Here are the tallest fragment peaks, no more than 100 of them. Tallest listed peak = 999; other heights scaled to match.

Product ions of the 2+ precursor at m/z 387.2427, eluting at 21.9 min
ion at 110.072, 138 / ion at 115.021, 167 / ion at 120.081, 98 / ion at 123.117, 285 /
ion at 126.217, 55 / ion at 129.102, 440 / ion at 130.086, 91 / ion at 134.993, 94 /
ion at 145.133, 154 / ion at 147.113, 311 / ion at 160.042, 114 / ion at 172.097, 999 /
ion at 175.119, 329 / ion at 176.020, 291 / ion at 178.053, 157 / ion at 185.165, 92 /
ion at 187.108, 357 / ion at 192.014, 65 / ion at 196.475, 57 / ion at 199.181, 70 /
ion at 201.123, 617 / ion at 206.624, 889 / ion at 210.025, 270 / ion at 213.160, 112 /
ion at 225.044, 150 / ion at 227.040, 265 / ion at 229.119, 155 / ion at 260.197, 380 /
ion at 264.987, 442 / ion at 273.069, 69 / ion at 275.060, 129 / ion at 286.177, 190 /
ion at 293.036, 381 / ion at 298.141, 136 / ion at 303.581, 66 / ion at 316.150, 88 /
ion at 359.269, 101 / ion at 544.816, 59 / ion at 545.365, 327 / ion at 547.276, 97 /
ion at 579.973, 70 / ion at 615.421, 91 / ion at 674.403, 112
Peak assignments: 147.113 (y1), 260.197 (y2), 359.269 (y3), 545.365 (y5), 674.403 (y6), 229.119 (b2), 316.150 (b3), 129.102 (y1-H2O), 130.086 (y1-NH3), 298.141 (b3-H2O), 201.123 (a2), 286.177 (int SVV)
Interpretation: VESVVLK [99%]
Modified residues: none | Molecular formula: C35H64N8O11 | Theoretical neutral mass: 772.4695 Da | Mass error: +1.8 ppm | Intensity explained: 31% | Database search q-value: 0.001 | Observed mass: 772.471 Da | Order taken from the database: none

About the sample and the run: The sample derives from Pyrococcus furiosus. Recorded for this sample: strain: HisOnly; material: His-tag affinity eluate from cell lysate; genotype: plasmid expressing 6xHis-tag only; treatment: pulldown bait: His-tag only (control); time: 12 hours growth; medium: half-strength SME with yeast extract, peptone, pyruvate; setting: 95 °C, anaerobic. The proteins had been digested by trypsin. Measured on Q Exactive HF.